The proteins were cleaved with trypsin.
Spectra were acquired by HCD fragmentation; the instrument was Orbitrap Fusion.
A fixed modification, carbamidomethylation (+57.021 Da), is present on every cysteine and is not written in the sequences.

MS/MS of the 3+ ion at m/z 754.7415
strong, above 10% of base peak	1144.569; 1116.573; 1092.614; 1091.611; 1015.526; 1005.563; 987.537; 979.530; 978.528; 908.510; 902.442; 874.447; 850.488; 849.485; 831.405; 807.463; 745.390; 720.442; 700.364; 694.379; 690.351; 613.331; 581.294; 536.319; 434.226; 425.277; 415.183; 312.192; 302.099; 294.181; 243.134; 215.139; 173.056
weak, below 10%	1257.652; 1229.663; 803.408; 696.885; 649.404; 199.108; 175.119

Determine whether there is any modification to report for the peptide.
The answer is no.

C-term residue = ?
Lysine (K)

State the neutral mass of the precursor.
2261.203 Da, obtained as 3 × (m/z − 1.00728).

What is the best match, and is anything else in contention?
RLVEDSMAIELPTIIFSAEK
How sure: 99%
Also possible: nothing close

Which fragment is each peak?
199.108 (int(PT)), 215.139 (int(TI)), 243.134 (int(IE)), 294.181 (int(LPT-18)), 312.192 (int(LPT)), 425.277 (int(LPTI)), 434.226 (y4), 581.294 (y5), 613.331 (b5), 694.379 (y6), 700.364 (b6), 803.408 (a7), 807.463 (y7), 831.405 (b7), 874.447 (y16-17^2), 902.442 (b8), 908.510 (y8), 987.537 (a9), 1005.563 (y9), 1015.526 (b9), 1116.573 (a10), 1144.569 (b10), 1229.663 (a11), 1257.652 (b11)
Likely interfering peptide: GDEIIEEALFLTR/2 at m/z 753.40, with 173.056 (b2), 175.119 (y1), 302.099 (b3), 415.183 (b4), 536.319 (y4), 649.404 (y5), 720.442 (y6), 849.485 (y7), 978.528 (y8), 1091.611 (y9)